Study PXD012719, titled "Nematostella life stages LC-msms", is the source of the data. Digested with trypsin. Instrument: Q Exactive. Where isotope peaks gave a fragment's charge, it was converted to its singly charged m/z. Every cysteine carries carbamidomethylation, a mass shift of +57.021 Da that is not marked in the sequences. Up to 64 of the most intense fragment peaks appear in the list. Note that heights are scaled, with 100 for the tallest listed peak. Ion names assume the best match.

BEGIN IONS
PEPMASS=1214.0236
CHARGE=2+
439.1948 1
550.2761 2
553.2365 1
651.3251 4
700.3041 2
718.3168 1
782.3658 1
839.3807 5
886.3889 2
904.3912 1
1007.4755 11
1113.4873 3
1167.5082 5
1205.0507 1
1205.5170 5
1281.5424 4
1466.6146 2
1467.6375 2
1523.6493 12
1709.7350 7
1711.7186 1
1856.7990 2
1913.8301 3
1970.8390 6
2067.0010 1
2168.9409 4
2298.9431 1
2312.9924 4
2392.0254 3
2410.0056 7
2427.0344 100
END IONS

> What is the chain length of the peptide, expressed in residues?
Its length is 24 residues.

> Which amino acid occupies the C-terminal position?
Lysine (K)

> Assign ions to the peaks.
m/z 439.1948: b6-18
m/z 550.2761: y4
m/z 553.2365: b8-18
m/z 651.3251: y5
m/z 700.3041: b9-18
m/z 718.3168: b9
m/z 782.3658: y6
m/z 839.3807: y7
m/z 886.3889: b10-18
m/z 904.3912: b10
m/z 1007.4755: y9
m/z 1113.4873: y21^2
m/z 1167.5082: y10
m/z 1205.5170: prec-17^2
m/z 1281.5424: y11
m/z 1466.6146: y13
m/z 1523.6493: y14
m/z 1709.7350: y15
m/z 1856.7990: y16
m/z 1913.8301: y17
m/z 1970.8390: y18
m/z 2168.9409: y20
m/z 2312.9924: y22
m/z 2427.0344: prec

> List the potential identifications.
GGSGPTGGFWGGQNCPAGMTSCRK 0.99